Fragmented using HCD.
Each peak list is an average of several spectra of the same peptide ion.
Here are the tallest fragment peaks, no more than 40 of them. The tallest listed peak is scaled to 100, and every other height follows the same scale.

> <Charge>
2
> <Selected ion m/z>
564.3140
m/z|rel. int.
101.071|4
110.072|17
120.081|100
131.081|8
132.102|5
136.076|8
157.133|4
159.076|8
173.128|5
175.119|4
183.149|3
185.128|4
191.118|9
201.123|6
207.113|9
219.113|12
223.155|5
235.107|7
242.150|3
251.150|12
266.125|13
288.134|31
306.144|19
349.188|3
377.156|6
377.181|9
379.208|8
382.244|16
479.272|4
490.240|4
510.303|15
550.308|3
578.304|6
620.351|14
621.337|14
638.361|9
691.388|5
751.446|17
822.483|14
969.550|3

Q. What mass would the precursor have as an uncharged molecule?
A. 1126.613 Da. Working: subtract the proton mass 1.00728 from the m/z, then multiply by 2.

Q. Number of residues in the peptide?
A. 11 residues in total.

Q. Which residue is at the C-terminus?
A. L/I, leucine or isoleucine.

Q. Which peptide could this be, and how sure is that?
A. ASFALQGAHLL
Conf.: 99%
Next best: nothing close

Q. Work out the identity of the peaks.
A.
  132.102 y1
  382.244 y3
  510.303 y5
  638.361 y6
  751.446 y7
  822.483 y8
  969.550 y9
  159.076 b2
  306.144 b3
  377.181 b4
  621.337 y6-17
  288.134 b3-18
  131.081 a2
  349.188 a4
  157.133 int AL-28
  185.128 int AL
  191.118 int FA-28
  207.113 int SF-28
  219.113 int FA
  223.155 int HL-28
  235.107 int SF
  242.150 int LQ
  251.150 int HL
  266.125 int GAH
  379.208 int GAHL
  101.071 Q immonium
  110.072 H immonium
  120.081 F immonium

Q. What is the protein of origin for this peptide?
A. Putative glucose-6-phosphate 1-epimerase (yeaD, P39173), residues 38 to 48.

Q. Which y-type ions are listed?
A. y1, y3, y5, y6, y7, y8 and y9.

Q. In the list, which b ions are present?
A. b2, b3 and b4.

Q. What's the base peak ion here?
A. The signal at m/z 120.081 corresponds to F immonium, namely the immonium ion of phenylalanine.